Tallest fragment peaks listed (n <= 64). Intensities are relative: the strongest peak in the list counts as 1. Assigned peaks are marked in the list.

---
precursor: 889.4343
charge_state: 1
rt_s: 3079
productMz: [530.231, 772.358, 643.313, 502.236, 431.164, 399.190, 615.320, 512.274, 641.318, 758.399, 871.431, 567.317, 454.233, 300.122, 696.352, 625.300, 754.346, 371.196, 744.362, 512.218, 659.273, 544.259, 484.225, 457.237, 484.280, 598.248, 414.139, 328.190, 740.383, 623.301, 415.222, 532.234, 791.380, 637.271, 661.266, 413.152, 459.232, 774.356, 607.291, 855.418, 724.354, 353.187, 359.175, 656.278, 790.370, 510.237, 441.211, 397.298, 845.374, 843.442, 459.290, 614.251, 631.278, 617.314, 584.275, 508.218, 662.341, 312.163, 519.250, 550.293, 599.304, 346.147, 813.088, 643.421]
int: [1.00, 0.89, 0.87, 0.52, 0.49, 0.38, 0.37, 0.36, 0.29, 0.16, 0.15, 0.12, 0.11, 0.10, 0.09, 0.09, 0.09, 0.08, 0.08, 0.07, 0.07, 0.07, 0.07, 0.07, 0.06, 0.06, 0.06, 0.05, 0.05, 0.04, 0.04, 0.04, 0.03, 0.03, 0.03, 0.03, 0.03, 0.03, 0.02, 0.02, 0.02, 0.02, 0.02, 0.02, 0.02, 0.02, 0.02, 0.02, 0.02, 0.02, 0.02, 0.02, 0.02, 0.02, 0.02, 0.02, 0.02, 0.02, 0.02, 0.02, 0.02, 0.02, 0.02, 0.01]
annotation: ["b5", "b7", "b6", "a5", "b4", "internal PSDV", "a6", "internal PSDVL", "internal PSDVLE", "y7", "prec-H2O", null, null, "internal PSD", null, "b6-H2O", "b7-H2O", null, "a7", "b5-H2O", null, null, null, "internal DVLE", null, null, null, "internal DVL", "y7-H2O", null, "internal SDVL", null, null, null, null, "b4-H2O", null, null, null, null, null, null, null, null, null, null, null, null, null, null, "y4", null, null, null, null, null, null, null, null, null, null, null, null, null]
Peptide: MPSDVLEV
Confidence in the match: 0.99
PTMs: none | Molecular formula: C38H64N8O14S | Calculated mass: 888.4263 Da | Bonds covered: 5 of 7 | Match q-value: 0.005 | Source protein: Eukaryotic initiation factor 4A-I (EIF4A1, P60842) | Position in protein: 216-223 | Species: Homo sapiens | Precursor neutral mass: 888.427 Da | Order taken from the database: P2-D4

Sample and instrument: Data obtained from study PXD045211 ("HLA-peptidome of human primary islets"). Sampled organism(s): Homo sapiens. Enzyme field: none; sample not digested. The mass spectrometer was timsTOF SCP.